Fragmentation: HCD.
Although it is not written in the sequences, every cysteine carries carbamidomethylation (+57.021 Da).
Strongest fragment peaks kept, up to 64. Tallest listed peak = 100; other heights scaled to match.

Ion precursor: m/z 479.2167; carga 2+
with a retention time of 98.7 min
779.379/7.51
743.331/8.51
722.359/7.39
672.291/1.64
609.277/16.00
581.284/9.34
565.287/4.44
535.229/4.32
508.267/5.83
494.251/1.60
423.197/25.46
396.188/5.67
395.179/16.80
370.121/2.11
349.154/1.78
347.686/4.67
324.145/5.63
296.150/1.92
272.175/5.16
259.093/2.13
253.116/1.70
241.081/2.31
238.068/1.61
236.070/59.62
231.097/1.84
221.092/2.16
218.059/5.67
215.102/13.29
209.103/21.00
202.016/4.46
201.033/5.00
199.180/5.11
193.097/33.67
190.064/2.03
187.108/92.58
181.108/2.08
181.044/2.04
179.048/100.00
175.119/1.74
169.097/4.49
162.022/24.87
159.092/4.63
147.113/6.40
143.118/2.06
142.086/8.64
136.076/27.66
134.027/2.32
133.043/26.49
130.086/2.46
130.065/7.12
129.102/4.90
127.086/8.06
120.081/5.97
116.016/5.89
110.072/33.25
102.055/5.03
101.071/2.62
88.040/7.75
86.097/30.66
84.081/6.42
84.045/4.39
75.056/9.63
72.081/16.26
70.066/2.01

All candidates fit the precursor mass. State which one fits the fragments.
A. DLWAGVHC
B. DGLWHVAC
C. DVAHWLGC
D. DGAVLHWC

Candidate C. Compare the matched b and y ions: 2 for A, 5 for B, 11 for C and 2 for D.

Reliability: very high
Ion assignments: imm(V) = 72.08, imm(L/I) = 86.10, a1 = 88.04, imm(H) = 110.07, imm(C(cam)) = 133.04, imm(W) = 159.09, y1 = 179.05, int AH-CO = 181.11, a2 = 187.11, int AH = 209.10, b2 = 215.10, y2-H2O = 218.06, y2 = 236.07, int HW-CO = 296.15, int HW = 324.15, y3 = 349.15, int AHW = 395.18, b4 = 423.20, int VAHW = 494.25, int AHWL = 508.27, y4 = 535.23, a5 = 581.28, b5 = 609.28, y5 = 672.29, b6 = 722.36, y6 = 743.33, b7 = 779.38